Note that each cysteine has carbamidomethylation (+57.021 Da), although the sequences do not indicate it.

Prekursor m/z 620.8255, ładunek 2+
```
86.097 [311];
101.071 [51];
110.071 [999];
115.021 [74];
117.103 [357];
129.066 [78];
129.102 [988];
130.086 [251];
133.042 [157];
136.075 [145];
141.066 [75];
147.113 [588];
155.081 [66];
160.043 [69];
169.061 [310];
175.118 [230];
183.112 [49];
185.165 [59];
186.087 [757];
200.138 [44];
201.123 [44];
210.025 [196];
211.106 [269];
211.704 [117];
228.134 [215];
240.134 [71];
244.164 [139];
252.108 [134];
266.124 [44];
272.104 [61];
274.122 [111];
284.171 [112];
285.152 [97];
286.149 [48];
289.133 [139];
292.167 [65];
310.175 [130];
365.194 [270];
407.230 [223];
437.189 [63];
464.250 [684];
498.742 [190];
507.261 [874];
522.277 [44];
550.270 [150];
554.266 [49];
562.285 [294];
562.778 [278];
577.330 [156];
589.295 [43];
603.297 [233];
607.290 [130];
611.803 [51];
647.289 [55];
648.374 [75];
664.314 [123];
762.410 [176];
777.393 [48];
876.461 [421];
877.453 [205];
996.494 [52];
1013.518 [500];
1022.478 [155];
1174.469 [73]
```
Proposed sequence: VQHNNAIGPYK 99%
Modifications: none
Molecular formula: C55H85N17O16
Precursor error: +0.3 ppm
Backbone bonds with an ion: 9 of 10
Precursor neutral mass: 1239.636 Da
Residues whose order the peaks leave open: V1-Q2
Explained peaks:
  86.097 L/I immonium
  101.071 Q immonium
  110.071 H immonium
  129.102 y1-H2O
  130.086 y1-NH3
  136.075 Y immonium
  147.113 y1
  155.081 internal GP
  186.087 internal NA
  200.138 a2
  211.106 b2-NH3
  228.134 b2
  252.108 internal HN
  266.124 internal QH
  292.167 y2-H2O
  310.175 y2
  365.194 b3
  407.230 y3
  437.189 internal HNNA
  464.250 y4
  498.742 y9-NH3(2+)
  507.261 y9(2+)
  562.778 y10-NH3(2+)
  577.330 y5
  647.289 b6-NH3
  648.374 y6
  664.314 b6
  762.410 y7
  777.393 b7
  876.461 y8
  996.494 y9-NH3
  1013.518 y9

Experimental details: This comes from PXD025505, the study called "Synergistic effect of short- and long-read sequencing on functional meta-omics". Experimental condition: organism: human gut metagenome; material: feces; clinical group: healthy; extract: protein fraction from sequential DNA/RNA/protein extraction, in-gel tryptic digest. The protein sample was treated with trypsin for digestion. Tandem mass spectra were obtained on Q Exactive HF.